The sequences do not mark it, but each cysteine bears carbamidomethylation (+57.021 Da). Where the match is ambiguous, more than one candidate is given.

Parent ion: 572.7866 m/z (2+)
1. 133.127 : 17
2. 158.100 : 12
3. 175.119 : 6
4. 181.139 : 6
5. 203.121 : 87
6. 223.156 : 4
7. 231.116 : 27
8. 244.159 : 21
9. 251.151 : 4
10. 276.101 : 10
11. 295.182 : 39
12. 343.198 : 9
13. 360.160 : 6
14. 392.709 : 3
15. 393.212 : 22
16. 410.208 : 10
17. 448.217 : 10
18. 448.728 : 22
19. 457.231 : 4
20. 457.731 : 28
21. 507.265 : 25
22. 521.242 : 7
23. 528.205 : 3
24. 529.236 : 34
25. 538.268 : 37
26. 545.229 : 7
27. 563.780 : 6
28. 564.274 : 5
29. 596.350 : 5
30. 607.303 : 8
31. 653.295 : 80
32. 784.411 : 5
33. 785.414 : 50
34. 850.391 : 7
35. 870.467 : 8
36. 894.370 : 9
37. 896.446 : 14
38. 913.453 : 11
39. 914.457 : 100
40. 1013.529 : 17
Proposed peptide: MVEK(+4)DQDGGR(+6)
Confidence: 99%
Close rivals: n/a
Mods: a SILAC label on K4 and a heavy SILAC label on R10
Formula: C38[13C]6H71[2H]4N15O18S
Theoretical neutral mass: 1143.5588 Da
Intensity explained: 77%
Bonds covered: 8 of 9
Precursor neutral mass: 1143.559 Da
Order not shown by the fragments: none
Peaks accounted for: 181.139 = y1; 295.182 = y3; 410.208 = y4; 538.268 = y5; 653.295 = y6; 785.414 = y7; 393.212 = y7^2; 914.457 = y8; 457.731 = y8^2; 1013.529 = y9; 507.265 = y9^2; 231.116 = b2; 360.160 = b3; 607.303 = b5; 850.391 = b7; 521.242 = y5-17; 896.446 = y8-18; 448.728 = y8-18^2; 203.121 = a2; 563.780 = p-18^2; 564.274 = p-17^2

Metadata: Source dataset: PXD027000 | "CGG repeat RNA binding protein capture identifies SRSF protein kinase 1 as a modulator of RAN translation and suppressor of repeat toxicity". The material is from Homo sapiens. Sample conditions: strain: HEK293T; material: cells; extract: FLAG pull-down of PP7-tagged RNA. Cleaved with trypsin. Fragmentation was carried out by HCD, with Orbitrap Fusion as the instrument.